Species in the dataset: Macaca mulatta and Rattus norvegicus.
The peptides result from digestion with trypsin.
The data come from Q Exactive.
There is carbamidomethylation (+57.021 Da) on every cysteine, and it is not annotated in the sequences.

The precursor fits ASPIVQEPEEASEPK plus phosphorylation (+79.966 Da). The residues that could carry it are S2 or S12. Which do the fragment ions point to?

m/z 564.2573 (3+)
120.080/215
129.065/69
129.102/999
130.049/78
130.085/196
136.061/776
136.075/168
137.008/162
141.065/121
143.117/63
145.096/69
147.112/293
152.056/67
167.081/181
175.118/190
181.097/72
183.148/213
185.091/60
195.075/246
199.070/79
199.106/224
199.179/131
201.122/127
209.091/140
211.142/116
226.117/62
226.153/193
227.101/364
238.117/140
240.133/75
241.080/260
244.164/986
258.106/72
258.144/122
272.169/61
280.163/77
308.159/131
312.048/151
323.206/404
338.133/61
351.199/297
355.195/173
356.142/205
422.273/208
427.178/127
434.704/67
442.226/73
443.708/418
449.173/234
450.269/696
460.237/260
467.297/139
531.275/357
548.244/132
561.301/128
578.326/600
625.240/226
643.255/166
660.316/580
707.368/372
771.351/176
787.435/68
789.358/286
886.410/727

S2 bears the modification, and the peptide is AS(ph)PIVQEPEEASEPK. Ion evidence (y8++ at 443.708, y6 at 660.316 and y8 at 886.410) fits S2, not S12.

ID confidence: high
Annotated peaks: 129.102: y1-H2O | 130.085: y1-NH3 | 141.065: b2-H3PO4 | 147.112: y1 | 183.148: int PI-CO | 199.106: int EP-CO | 209.091: int EP-H2O | 211.142: int PI | 226.153: y2-H2O | 227.101: int EP | 238.117: b3-H3PO4 | 244.164: y2 | 258.106: int QE | 338.133: int EPE-H2O | 351.199: b4-H3PO4 | 355.195: y3-H2O | 356.142: int EPE | 427.178: int PEEA | 434.704: y8-H2O++ | 442.226: y4-H2O | 443.708: y8++ | 449.173: b4 | 450.269: b5-H3PO4 | 460.237: y4 | 531.275: y5 | 548.244: b5 | 578.326: b6-H3PO4 | 643.255: int PEEASE | 660.316: y6 | 707.368: b7-H3PO4 | 771.351: y7-H2O | 789.358: y7 | 886.410: y8